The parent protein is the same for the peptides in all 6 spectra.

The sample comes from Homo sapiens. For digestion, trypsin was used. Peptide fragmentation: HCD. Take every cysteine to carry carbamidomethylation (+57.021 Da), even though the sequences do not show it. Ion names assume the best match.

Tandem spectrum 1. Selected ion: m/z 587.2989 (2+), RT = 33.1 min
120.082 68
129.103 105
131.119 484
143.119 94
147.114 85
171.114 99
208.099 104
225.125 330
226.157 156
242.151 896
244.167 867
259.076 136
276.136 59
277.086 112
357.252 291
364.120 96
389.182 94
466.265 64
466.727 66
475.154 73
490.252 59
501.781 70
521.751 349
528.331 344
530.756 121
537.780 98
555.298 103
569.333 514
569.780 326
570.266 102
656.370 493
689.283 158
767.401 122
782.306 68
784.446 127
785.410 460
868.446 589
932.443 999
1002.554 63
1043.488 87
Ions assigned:
| m/z | ion |
|---|---|
| 147.114 | y1 |
| 244.167 | y2 |
| 357.252 | y3 |
| 569.333 | y5 |
| 656.370 | y6 |
| 785.410 | y7 |
| 932.443 | y8 |
| 466.727 | y8²⁺ |
| 530.756 | y9²⁺ |
| 242.151 | b2 |
| 129.103 | y1-H2O |
| 226.157 | y2-H2O |
| 767.401 | y7-H2O |
| 868.446 | y8-CH4SO |
| 1043.488 | y9-NH3 |
| 521.751 | y9-H2O²⁺ |
| 225.125 | b2-NH3 |
| 555.298 | prec-CH4SO²⁺ |
| 259.076 | int. M[Oxidation]E-H2O |
| 277.086 | int. M[Oxidation]E |
| 364.120 | int. M[Oxidation]ES |
Candidates:
1. LQM[Oxidation]ESPDLPK	very strong

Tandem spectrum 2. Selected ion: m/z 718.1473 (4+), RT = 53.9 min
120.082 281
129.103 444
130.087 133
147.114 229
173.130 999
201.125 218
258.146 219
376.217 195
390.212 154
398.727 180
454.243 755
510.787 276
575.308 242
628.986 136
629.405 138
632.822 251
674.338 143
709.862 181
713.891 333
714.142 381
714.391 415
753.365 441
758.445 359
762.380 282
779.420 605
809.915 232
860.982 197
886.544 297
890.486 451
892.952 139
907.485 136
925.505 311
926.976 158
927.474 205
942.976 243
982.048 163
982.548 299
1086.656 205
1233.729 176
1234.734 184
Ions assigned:
| m/z | ion |
|---|---|
| 147.114 | y1 |
| 629.405 | y5 |
| 758.445 | y6 |
| 886.544 | y7 |
| 1086.656 | y9 |
| 1233.729 | y10 |
| 860.982 | y15²⁺ |
| 925.505 | y16²⁺ |
| 982.048 | y17²⁺ |
| 890.486 | y23³⁺ |
| 201.125 | b2 |
| 258.146 | b3 |
| 779.420 | b7 |
| 390.212 | b7²⁺ |
| 907.485 | b8 |
| 454.243 | b8²⁺ |
| 510.787 | b9²⁺ |
| 575.308 | b10²⁺ |
| 632.822 | b11²⁺ |
| 762.380 | b14²⁺ |
| 129.103 | y1-H2O |
| 130.087 | y1-NH3 |
| 674.338 | b12-H2O²⁺ |
| 709.862 | b13-H2O²⁺ |
| 809.915 | b15-H2O²⁺ |
| 926.976 | b17-H2O²⁺ |
| 173.130 | a2 |
| 713.891 | prec-NH3⁴⁺ |
| 120.082 | immonium F |
| 714.142 | prec-NH3⁴⁺ iso1 |
| 714.391 | prec-NH3⁴⁺ iso2 |
| 927.474 | b17-H2O²⁺ iso1 |
| 982.548 | y17²⁺ iso1 |
| 1234.734 | y10 iso1 |
Candidates:
1. SLGERVHQLEDTASIFSLKEIQLQK	very strong

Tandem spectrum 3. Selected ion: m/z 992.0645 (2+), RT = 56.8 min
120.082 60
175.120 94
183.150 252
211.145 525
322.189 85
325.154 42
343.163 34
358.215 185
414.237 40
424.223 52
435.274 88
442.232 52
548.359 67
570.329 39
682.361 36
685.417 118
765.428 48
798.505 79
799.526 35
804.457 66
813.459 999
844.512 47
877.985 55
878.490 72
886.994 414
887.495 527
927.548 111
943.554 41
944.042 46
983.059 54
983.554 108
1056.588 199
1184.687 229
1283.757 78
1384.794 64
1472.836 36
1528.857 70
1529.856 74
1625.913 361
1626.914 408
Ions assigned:
| m/z | ion |
|---|---|
| 175.120 | y1 |
| 322.189 | y2 |
| 435.274 | y3 |
| 548.359 | y4 |
| 685.417 | y5 |
| 798.505 | y6 |
| 1184.687 | y9 |
| 1283.757 | y10 |
| 1384.794 | y11 |
| 1528.857 | y13 |
| 1625.913 | y14 |
| 813.459 | y14²⁺ |
| 886.994 | y15²⁺ |
| 211.145 | b2 |
| 358.215 | b3 |
| 1056.588 | b10 |
| 804.457 | y14-H2O²⁺ |
| 877.985 | y15-H2O²⁺ |
| 682.361 | b7-H2O |
| 183.150 | a2 |
| 983.059 | prec-H2O²⁺ |
| 983.554 | prec-NH3²⁺ |
| 343.163 | int. PGST |
| 442.232 | int. PGSTV |
| 570.329 | int. PGSTVK |
| 120.082 | immonium F |
| 878.490 | y15-H2O²⁺ iso1 |
| 887.495 | y15²⁺ iso1 |
| 1529.856 | y13 iso1 |
| 1626.914 | y14 iso1 |
Candidates:
1. PLFPGSTVKEELHLIFR	very strong

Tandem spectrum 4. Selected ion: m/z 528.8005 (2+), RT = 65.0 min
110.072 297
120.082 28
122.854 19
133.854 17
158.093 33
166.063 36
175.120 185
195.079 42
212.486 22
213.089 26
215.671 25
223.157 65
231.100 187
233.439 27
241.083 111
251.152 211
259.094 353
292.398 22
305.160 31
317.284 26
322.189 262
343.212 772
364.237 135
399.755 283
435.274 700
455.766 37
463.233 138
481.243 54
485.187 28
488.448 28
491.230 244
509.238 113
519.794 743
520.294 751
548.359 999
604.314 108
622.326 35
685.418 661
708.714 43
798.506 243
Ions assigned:
| m/z | ion |
|---|---|
| 175.120 | y1 |
| 322.189 | y2 |
| 435.274 | y3 |
| 548.359 | y4 |
| 685.418 | y5 |
| 343.212 | y5²⁺ |
| 798.506 | y6 |
| 399.755 | y6²⁺ |
| 259.094 | b2 |
| 509.238 | b4 |
| 622.326 | b5 |
| 158.093 | y1-NH3 |
| 305.160 | y2-NH3 |
| 455.766 | y7-NH3²⁺ |
| 241.083 | b2-H2O |
| 491.230 | b4-H2O |
| 604.314 | b5-H2O |
| 231.100 | a2 |
| 481.243 | a4 |
| 519.794 | prec-H2O²⁺ |
| 223.157 | int. LH-CO |
| 251.152 | int. LH |
| 364.237 | int. LHL |
| 110.072 | immonium H |
| 120.082 | immonium F |
| 520.294 | prec-H2O²⁺ iso1 |
Candidates:
1. EELHLIFR	very strong

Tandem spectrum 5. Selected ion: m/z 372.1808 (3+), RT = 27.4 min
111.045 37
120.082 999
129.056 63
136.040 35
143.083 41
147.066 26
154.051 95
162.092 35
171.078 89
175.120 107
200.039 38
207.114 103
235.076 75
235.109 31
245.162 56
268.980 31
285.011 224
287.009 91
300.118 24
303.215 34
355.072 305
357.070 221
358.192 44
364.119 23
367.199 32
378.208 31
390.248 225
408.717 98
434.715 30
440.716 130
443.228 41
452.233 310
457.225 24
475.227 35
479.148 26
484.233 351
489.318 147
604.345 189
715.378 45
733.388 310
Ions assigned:
| m/z | ion |
|---|---|
| 175.120 | y1 |
| 303.215 | y2 |
| 390.248 | y3 |
| 489.318 | y4 |
| 245.162 | y4²⁺ |
| 604.345 | y5 |
| 733.388 | y6 |
| 367.199 | y6²⁺ |
| 440.716 | y7²⁺ |
| 484.233 | y8²⁺ |
| 235.109 | b2 |
| 715.378 | y6-H2O |
| 358.192 | y6-H2O²⁺ |
| 408.717 | y7-CH4SO²⁺ |
| 452.233 | y8-CH4SO²⁺ |
| 475.227 | y8-H2O²⁺ |
| 207.114 | a2 |
| 235.076 | int. SM[Oxidation] |
| 364.119 | int. SM[Oxidation]E |
| 479.148 | int. SM[Oxidation]ED |
| 120.082 | immonium F |
Candidates:
1. FSM[Oxidation]EDVSKR	very strong

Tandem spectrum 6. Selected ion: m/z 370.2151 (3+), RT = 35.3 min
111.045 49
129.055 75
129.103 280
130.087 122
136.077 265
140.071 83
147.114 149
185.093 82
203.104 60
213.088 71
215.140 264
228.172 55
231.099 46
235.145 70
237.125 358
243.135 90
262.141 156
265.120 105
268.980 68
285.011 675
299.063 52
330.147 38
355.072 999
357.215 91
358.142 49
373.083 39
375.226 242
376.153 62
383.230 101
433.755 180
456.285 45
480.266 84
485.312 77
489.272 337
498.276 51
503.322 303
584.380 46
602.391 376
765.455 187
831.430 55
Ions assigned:
| m/z | ion |
|---|---|
| 147.114 | y1 |
| 262.141 | y2 |
| 375.226 | y3 |
| 503.322 | y4 |
| 602.391 | y5 |
| 765.455 | y6 |
| 383.230 | y6²⁺ |
| 433.755 | y7²⁺ |
| 498.276 | y8²⁺ |
| 243.135 | b2 |
| 129.103 | y1-H2O |
| 130.087 | y1-NH3 |
| 357.215 | y3-H2O |
| 485.312 | y4-H2O |
| 584.380 | y5-H2O |
| 489.272 | y8-H2O²⁺ |
| 215.140 | a2 |
| 203.104 | int. ET-CO |
| 213.088 | int. ET-H2O |
| 228.172 | int. VK |
| 231.099 | int. ET |
| 237.125 | int. TY-CO |
| 265.120 | int. TY |
| 456.285 | int. VKLD |
| 136.077 | immonium Y |
Candidates:
1. LETYVKLDK	very strong

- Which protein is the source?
  Cyclin-dependent kinase 18 (CDK18, Q07002).

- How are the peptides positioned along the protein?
  FSMEDVSKR (88-96), LQMESPDLPK (113-122), LETYVKLDK (141-149), PLFPGSTVKEELHLIFR (339-355), EELHLIFR (348-355), SLGERVHQLEDTASIFSLKEIQLQK (427-451).

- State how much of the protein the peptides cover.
  The covered part amounts to 70 of 474 residues (15%).